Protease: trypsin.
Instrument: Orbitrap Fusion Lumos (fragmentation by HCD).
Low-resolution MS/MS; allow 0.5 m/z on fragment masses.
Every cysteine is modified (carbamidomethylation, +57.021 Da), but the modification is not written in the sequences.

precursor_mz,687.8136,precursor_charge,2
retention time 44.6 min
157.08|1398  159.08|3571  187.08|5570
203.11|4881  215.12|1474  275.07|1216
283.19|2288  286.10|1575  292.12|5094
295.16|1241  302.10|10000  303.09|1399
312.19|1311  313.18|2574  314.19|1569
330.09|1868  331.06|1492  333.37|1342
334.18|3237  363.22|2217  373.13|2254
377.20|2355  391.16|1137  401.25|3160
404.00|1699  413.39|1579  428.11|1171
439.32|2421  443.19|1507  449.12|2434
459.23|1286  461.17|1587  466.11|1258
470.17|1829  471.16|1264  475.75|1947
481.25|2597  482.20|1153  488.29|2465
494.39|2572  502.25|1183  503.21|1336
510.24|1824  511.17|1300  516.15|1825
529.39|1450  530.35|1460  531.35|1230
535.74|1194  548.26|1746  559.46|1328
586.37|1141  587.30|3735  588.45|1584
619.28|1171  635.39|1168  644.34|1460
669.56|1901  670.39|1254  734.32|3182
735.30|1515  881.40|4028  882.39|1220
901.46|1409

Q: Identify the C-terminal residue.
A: L/I (leucine or isoleucine).

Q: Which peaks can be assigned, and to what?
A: 159.08 is a2, 187.08 is b2, 203.11 is y2, 302.10 is b3, 313.18 is y3-H2O, 373.13 is a4, 401.25 is b4, 488.29 is a5, 494.39 is y4, 516.15 is b5, 587.30 is b6, 588.45 is b6 isotope, 734.32 is b7, 735.30 is b7 isotope, 881.40 is b8, 882.39 is b8 isotope

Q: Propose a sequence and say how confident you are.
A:
  DADVDAFFYQAL, 99%

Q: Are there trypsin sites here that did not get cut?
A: There are none.

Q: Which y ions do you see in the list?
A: y2 and y4.